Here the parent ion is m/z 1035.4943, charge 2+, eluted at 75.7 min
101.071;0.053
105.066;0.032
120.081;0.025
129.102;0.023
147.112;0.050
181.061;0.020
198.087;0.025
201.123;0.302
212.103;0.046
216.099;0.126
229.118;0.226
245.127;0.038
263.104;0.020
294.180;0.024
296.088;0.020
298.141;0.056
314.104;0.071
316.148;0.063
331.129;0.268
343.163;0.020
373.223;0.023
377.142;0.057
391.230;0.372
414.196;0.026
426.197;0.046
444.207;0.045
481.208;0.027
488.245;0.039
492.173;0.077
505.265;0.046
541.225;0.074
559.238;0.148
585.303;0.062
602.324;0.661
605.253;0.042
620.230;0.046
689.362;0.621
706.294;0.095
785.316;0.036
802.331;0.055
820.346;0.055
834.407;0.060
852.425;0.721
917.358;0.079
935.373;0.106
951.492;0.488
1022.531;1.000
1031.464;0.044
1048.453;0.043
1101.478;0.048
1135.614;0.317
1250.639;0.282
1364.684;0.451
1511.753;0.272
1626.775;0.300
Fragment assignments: 147.112 is y1 +K, 294.180 is y2 +F, 391.230 is y3 +P, 602.324 is y5 +PN, 689.362 is y6 +S, 852.425 is y7 +Y, 951.492 is y8 +V, 1022.531 is y9 +A, 1135.614 is y10 +I, 1250.639 is y11 +D, 1364.684 is y12 +N, 1511.753 is y13 +F, 1626.775 is y14 +D, 229.118 is b2 +DL, 316.148 is b3 +S, 444.207 is b4 +Q, 559.238 is b5 +D, 706.294 is b6 +F, 820.346 is b7 +N, 935.373 is b8 +D, 1048.453 is b9 +I, 129.102 is y1-H2O, 373.223 is y3-H2O, 488.245 is y4-NH3, 585.303 is y5-NH3, 834.407 is y7-H2O, 298.141 is b3-H2O, 426.197 is b4-H2O, 541.225 is b5-H2O, 802.331 is b7-H2O, 917.358 is b8-H2O, 1101.478 is b10-H2O, 201.123 is a2, 198.087 is int(SQ-H2O), 212.103 is int(PN), 216.099 is int(SQ), 245.127 is int(PF), 263.104 is int(DF), 343.163 is int(NDI), 377.142 is int(DFN), 414.196 is int(NDIA), 492.173 is int(DFND), 101.071 is immonium Q, 120.081 is immonium F
Call: DLSQDFNDIAVYSPNPFK, high, 99%
Formula: C94H136N22O31; Error: -0.1 ppm; Bonds covered: 15 of 17; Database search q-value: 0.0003; Protein's organism: Saccharomyces cerevisiae; Order not shown by the fragments: D1-L2, P14-N15

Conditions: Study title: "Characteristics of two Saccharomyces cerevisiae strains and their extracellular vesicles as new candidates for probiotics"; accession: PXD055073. The biological source of the sample is Saccharomyces cerevisiae. Sample conditions: material: extracellular vesicles. Proteins were digested with trypsin. The experiment used Q Exactive as its mass spectrometer.